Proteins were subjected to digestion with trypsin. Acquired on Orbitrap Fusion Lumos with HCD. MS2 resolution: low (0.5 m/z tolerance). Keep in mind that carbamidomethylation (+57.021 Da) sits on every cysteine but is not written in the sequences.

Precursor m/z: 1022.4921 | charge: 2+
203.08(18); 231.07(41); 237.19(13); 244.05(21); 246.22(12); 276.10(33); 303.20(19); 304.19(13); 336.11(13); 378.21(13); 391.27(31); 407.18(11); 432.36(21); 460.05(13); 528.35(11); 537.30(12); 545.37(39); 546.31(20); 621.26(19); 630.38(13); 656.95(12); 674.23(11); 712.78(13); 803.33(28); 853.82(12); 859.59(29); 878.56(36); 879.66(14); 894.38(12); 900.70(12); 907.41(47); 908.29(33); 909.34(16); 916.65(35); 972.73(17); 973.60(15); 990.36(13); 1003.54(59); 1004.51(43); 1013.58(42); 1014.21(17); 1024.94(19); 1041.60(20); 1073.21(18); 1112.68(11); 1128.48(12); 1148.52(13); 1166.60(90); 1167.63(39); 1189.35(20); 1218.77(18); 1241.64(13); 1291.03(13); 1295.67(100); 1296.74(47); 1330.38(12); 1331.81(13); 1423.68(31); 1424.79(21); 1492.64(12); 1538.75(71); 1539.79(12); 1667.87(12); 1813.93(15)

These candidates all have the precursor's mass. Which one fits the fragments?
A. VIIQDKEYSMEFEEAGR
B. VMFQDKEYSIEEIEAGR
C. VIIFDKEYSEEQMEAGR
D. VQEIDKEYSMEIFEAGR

The answer is B. Ion matches (b and y): 9 for A, 22 for B, 6 for C and 7 for D.

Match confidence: very strong
Labelled peaks:
y(11)	1295.67
y(10)	1166.60
y(13)	1538.75
y(9)	1003.54
y(11) isotope	1296.74
y(15) 2+ or b(15) 2+	907.41
y(9) isotope	1004.51
precursor-H2O 2+	1013.58
b(2)	231.07
y(5)	545.37
y(10) isotope	1167.63
b(7)	878.56
y(8)	916.65
y(12)	1423.68
y(7)	803.33
y(4)	432.36
y(12) isotope	1424.79
b(8)	1041.60
y(3)	303.20
b(5)	621.26
a(2)	203.08
y(15)	1813.93
b(7) isotope	879.66
b(3)	378.21
b(10)	1241.64
y(12) 2+	712.78
y(10)-H2O	1148.52
y(13) isotope	1539.79
b(9)	1128.48
y(5)-NH3	528.35
y(6)	674.23